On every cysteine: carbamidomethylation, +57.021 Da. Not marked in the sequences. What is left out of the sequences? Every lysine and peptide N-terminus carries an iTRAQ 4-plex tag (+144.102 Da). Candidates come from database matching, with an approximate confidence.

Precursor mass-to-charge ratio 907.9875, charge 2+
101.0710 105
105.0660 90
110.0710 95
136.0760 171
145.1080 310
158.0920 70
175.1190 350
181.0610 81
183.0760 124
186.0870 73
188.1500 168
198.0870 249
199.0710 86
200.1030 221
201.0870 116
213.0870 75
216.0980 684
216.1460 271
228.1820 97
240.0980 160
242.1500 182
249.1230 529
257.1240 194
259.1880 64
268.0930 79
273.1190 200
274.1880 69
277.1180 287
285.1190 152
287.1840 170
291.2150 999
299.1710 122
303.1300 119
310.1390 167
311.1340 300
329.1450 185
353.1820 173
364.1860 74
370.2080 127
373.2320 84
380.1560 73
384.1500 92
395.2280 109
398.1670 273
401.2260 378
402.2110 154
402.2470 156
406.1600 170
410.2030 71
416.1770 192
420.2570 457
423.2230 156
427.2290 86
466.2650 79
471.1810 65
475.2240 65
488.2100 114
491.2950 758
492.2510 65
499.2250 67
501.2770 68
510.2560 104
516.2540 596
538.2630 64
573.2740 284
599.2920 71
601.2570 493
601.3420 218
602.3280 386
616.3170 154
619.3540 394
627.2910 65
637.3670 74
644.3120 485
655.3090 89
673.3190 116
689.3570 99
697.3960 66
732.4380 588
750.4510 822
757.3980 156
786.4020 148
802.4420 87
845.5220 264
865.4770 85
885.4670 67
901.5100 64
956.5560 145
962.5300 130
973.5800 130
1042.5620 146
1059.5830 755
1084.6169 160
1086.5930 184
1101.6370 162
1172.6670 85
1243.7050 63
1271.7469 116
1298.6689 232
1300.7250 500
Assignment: AANNGALPPDLSYIVR
Confidence: probable
Modifications: only the fixed ones | Backbone bonds with an ion: 13 of 15 | Order not fixed by the main ion series: S12-I14
Matched peaks:
136.0760 imm. Y
145.1080 intact tag
158.0920 y1-NH3+
175.1190 y1+
188.1500 a1+
216.1460 b1+
242.1500 int. GAL
259.1880 a2+
274.1880 y2+
287.1840 b2+
310.1390 int. PPD
364.1860 int. LSY
373.2320 a3+
401.2260 b3+
423.2230 int. LPPD
510.2560 int. PPDLS
619.3540 y5-H2O+
637.3670 y5+
673.3190 int. PPDLSY
732.4380 y6-H2O+
750.4510 y6+
865.4770 y7+
962.5300 y8+
1042.5620 y9-NH3+
1059.5830 y9+
1172.6670 y10+
1243.7050 y11+
1300.7250 y12+

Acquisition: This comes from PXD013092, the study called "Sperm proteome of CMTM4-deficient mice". The analysed material came from Mus musculus. Experimental condition: material: sperm; itraq mix: Cmtm4 knockout and wild type. Digestion was done with trypsin. Acquisition was done on Q Exactive.